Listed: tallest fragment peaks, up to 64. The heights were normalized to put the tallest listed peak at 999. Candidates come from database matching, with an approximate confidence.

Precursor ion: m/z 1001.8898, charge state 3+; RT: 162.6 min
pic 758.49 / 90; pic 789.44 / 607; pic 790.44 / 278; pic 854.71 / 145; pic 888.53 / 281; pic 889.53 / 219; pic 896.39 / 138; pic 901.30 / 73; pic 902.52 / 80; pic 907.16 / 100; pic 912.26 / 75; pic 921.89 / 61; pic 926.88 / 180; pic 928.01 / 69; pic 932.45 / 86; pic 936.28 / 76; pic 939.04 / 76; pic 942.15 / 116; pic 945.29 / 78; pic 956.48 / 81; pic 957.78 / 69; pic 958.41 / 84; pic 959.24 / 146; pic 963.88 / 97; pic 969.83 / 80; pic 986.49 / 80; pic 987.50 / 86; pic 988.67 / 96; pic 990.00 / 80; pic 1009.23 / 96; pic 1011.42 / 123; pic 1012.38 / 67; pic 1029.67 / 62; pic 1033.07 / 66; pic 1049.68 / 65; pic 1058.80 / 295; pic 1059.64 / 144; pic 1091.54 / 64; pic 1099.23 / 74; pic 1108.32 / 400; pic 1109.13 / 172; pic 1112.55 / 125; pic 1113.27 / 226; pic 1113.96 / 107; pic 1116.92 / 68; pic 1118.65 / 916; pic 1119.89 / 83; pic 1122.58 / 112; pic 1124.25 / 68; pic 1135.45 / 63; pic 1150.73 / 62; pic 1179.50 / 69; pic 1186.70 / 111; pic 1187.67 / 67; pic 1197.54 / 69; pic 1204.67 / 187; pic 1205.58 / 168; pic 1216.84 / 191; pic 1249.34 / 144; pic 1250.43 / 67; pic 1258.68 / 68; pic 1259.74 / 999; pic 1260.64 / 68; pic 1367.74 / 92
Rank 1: [TMT6plex]-GAAFLSITTIYAETGSGFVVPSASAK[TMT6plex], probability 90%
Error: +3.5 ppm; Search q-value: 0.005; Protein match: 2,4-dienoyl-CoA reductase [(3E)-enoyl-CoA-producing], mitochondrial (DECR1, Q16698); Protein positions: 189-214; Species: Homo sapiens
Fragment ions: 758.49 -> b6-H2O, 789.44 -> y6, 790.44 -> y6 iso1, 888.53 -> y7, 907.16 -> b16 2+, 987.50 -> y8, 1009.23 -> b18 2+, 1058.80 -> b19 2+, 1091.54 -> b9, 1108.32 -> b20 2+, 1186.70 -> b10-H2O, 1187.67 -> b10-H2O iso1, 1204.67 -> b10, 1205.58 -> b10 iso1, 1367.74 -> b11

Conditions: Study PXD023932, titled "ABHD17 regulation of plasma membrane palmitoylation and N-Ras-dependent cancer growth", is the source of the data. The sample was taken from Homo sapiens. Sample conditions: strain: OCI-AML3; material: cells. Proteins were digested with trypsin. Fragmentation was done with CID. Fragment tolerance: 0.5 m/z.